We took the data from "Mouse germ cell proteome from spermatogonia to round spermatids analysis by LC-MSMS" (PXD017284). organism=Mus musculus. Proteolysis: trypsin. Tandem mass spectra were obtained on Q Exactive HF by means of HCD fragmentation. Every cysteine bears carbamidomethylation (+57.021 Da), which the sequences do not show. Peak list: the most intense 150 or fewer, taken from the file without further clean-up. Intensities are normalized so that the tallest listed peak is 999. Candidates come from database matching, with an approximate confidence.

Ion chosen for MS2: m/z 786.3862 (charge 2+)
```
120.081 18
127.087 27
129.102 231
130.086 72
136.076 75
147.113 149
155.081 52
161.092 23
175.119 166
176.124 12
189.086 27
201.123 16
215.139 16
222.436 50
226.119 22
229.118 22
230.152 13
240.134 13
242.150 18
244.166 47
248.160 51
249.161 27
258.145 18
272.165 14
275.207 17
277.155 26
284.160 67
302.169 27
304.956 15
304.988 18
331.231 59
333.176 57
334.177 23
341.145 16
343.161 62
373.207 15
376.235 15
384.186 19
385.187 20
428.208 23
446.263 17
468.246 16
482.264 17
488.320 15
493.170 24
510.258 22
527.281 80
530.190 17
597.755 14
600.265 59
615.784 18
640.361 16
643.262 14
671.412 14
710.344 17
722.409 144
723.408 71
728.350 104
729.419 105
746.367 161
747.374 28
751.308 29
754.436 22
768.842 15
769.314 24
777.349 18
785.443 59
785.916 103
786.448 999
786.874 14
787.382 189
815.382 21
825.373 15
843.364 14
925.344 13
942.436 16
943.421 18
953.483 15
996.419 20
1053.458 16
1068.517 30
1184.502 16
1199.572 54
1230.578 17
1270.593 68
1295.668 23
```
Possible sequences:
  TSLAMN[Deamidated]SHPEDLKK 0.95
Mods: deamidation on N6 | Error: -5.3 ppm | Matched intensity: 21% | Bonds covered: 8 of 13 | Protein: Ciliary microtubule inner protein 4 (Cimip4, Q9D9J2) | Location: 74-87 | Neutral mass: 1570.758 Da
Marked peaks: [(129.102, "y1-H2O"), (130.086, "y1-NH3"), (147.113, "y1"), (161.092, "a2"), (189.086, "b2"), (275.207, "y2"), (284.160, "b3-H2O"), (302.169, "b3"), (373.207, "b4"), (468.246, "y8-H2O^2+"), (729.419, "y6"), (843.364, "b8"), (1068.517, "y9"), (1184.502, "b11"), (1199.572, "y10"), (1270.593, "y11")]